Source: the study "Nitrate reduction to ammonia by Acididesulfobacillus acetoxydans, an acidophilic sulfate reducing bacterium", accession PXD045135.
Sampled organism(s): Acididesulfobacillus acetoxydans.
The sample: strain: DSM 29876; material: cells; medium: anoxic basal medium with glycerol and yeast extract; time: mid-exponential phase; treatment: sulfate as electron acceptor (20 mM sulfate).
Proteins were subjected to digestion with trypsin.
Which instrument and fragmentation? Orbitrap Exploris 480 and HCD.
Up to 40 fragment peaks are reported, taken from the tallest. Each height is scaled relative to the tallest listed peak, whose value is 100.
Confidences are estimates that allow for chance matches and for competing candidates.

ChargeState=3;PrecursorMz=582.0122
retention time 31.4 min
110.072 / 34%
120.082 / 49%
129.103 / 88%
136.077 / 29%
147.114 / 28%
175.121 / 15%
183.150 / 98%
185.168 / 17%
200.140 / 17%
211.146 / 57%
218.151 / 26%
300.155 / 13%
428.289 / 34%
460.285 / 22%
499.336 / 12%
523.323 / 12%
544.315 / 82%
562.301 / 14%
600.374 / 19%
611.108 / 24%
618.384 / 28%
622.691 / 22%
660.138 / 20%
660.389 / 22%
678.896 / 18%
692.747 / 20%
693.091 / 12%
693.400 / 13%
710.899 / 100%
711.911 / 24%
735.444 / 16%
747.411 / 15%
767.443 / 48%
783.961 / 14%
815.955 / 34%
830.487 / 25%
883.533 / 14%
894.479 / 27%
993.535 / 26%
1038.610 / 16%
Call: LPLGELKVFM[Oxidation]TAPLAK
Conf.: 0.99
Formula: C82H138N18O21S | Calculated monoisotopic mass: 1743.0005 Da | Precursor error: +8.2 ppm | Explained intensity: 62% | Bonds covered: 10 of 15 | Organism: Acididesulfobacillus acetoxydans | Neutral mass: 1743.015 Da | Stretches of unproven order: G4-K7, T11-A12, P13-L14
Peaks accounted for: 120.08 immonium F; 129.10 y1-H2O+; 147.11 y1+; 183.15 a2+; 200.14 y2-H2O+; 211.15 b2+; 218.15 y2+; 300.16 internal LGE; 428.29 y4+; 544.32 y15+++; 600.37 y6+; 710.90 y13++; 735.44 y14-CH4SO++; 747.41 y7+; 767.44 y14++; 894.48 y8+; 993.54 y9+